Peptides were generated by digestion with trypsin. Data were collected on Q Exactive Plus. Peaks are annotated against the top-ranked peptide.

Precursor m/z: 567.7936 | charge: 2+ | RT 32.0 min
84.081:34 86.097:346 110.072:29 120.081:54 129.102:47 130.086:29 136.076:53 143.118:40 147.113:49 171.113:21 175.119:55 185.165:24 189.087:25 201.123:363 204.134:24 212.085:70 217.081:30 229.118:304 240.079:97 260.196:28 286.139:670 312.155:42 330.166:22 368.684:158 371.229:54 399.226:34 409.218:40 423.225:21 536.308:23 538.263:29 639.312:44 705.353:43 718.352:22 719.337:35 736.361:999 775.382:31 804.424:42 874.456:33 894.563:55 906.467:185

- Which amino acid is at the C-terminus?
  Arginine (R)

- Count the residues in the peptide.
  The peptide is 10 residues long.

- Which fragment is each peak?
  y1 (175.12) | y3 (409.22) | y4 (538.26) | y5 (639.31) | y6 (736.36) | y6^2 (368.68) | y8 (906.47) | b2 (229.12) | b3 (286.14) | b4 (399.23) | y6-H2O (718.35) | y6-NH3 (719.34) | a2 (201.12) | a4 (371.23) | internal LG-CO (143.12) | internal LG (171.11) | L/I immonium (86.10) | Y immonium (136.08)

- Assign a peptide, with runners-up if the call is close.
  1) DLGLPTEAYR: 0.99